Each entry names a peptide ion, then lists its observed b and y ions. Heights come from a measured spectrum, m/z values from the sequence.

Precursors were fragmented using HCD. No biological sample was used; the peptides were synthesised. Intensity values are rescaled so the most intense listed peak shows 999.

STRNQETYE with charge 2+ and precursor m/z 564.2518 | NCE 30
148.06  460 = y1, 294.15  50 = b5++, 311.12  689 = y2, 358.67  70 = b6++, 409.19  150 = b7++,
412.17  50 = y3, 459.23  90 = b4, 490.73  60 = b8++, 587.29  140 = b5, 716.33  509 = b6,
817.38  999 = b7, 939.42  60 = y7, 980.44  400 = b8

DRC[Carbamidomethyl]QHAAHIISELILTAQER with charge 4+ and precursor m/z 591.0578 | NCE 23
175.12  16 = y1, 302.66  111 = y5++, 304.16  32 = y2, 359.20  206 = y6++, 415.74  48 = y7++,
432.22  143 = y3, 473.56  159 = b12+++, 503.26  317 = y4, 511.25  365 = b13+++, 545.25  32 = b9++,
548.95  159 = b14+++, 580.32  16 = y10++, 586.64  95 = b15+++, 601.80  48 = b10++, 604.30  745 = y5,
620.32  143 = b16+++, 709.83  301 = b12++, 717.39  476 = y6, 766.38  999 = b13++, 822.92  729 = b14++,
830.47  63 = y7, 879.46  111 = b15++

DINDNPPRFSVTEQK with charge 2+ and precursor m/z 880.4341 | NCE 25
275.17  333 = y2, 594.82  166 = y10++, 651.84  999 = y11++, 822.92  333 = y14++, 1188.64  333 = y10,
1485.70  333 = b13

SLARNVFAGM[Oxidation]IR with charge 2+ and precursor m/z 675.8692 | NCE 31
175.12  999 = y1, 201.12  823 = b2, 272.16  59 = b3, 288.20  176 = y2, 428.26  353 = b4,
458.75  118 = b9++, 492.26  176 = y4, 532.27  118 = b10++, 540.29  59 = y9++, 542.30  176 = b5,
563.30  176 = y5, 575.81  59 = y10++, 641.37  294 = b6, 710.37  529 = y6, 788.44  411 = b7,
809.43  176 = y7, 859.48  881 = b8, 916.50  353 = b9, 923.48  235 = y8, 1063.54  411 = b10,
1176.62  176 = b11

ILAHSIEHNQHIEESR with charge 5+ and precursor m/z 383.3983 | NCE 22
262.15  200 = y2, 317.16  200 = y5++, 383.85  150 = y9+++, 385.69  50 = y6++, 391.19  300 = y3,
427.55  100 = b11+++, 464.56  50 = y11+++, 493.57  599 = y12+++, 506.74  300 = y8++, 520.24  599 = y4,
539.26  999 = y13+++, 562.94  549 = y14+++, 575.27  200 = y9++, 633.32  150 = y5, 639.79  100 = y10++,
739.85  150 = y12++

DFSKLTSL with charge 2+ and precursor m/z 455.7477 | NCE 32
132.10  759 = y1, 219.13  529 = y2, 263.10  240 = b2, 350.13  60 = b3, 433.27  80 = y4,
561.36  160 = y5, 591.31  150 = b5, 648.39  999 = y6, 692.36  110 = b6, 779.39  70 = b7

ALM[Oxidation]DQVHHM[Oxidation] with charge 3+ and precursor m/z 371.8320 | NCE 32
166.05  559 = y1, 185.13  230 = b2, 303.11  999 = y2, 391.67  180 = y6++, 440.17  539 = y3,
465.18  110 = y7++, 539.24  300 = y4, 667.30  140 = y5, 782.33  310 = y6

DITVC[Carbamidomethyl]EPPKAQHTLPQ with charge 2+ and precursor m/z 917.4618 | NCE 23
147.08  60 = y1, 229.12  30 = b2, 244.13  999 = y2, 330.17  80 = b3, 357.21  100 = y3,
429.23  50 = b4, 458.26  10 = y4, 558.81  40 = y10++, 589.27  30 = b5, 595.32  30 = y5,
688.84  50 = b12++, 703.35  50 = y12++, 718.31  60 = b6, 739.36  220 = b13++, 752.88  60 = y13++,
794.42  20 = y7, 795.90  420 = b14++, 803.41  100 = y14++, 844.43  70 = b15++, 859.95  30 = y15++,
1019.56  20 = y9, 1111.55  10 = b10, 1116.62  240 = y10, 1239.60  20 = b11, 1245.66  20 = y11,
1376.66  20 = b12, 1405.69  40 = y12, 1477.71  10 = b13, 1590.79  60 = b14

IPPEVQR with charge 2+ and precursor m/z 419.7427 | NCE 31
175.12  40 = y1, 211.14  70 = b2, 303.18  10 = y2, 314.67  240 = y5++, 363.20  549 = y6++,
402.25  90 = y3, 531.29  70 = y4, 628.34  999 = y5, 725.39  90 = y6